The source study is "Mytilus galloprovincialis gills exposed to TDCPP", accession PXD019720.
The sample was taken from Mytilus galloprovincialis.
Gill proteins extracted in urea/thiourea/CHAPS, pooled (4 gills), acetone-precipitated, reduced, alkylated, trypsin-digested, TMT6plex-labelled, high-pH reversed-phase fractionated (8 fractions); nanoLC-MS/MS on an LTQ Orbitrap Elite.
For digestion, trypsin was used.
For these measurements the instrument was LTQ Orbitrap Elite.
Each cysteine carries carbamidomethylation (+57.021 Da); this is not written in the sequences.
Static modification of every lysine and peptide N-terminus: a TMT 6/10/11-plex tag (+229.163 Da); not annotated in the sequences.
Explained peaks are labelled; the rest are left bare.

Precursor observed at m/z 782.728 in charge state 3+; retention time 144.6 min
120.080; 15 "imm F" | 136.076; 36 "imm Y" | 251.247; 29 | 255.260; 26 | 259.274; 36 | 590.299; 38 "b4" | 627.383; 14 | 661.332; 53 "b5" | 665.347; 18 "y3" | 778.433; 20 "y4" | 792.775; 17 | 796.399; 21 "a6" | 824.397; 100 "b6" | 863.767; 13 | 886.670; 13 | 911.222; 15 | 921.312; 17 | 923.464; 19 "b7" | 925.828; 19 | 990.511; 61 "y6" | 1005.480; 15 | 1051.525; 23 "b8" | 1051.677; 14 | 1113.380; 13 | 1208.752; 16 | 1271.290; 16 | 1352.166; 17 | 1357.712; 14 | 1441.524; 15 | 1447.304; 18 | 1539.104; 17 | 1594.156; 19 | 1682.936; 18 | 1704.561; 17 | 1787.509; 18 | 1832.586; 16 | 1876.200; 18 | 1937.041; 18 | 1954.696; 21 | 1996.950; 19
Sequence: STGDAYVQFASPDLCEK - confident
Formula: C97[13C]8H162N22[15N]2O34S
Calculated monoisotopic mass: 2345.1615 Da
Intensity explained: 44%
Cleavages seen: 8 of 16
Taxon: Mytilus galloprovincialis
Measured neutral mass: 2345.162 Da
Stretches of unproven order: S1-D4, F9-S11, P12-D13, C15-K17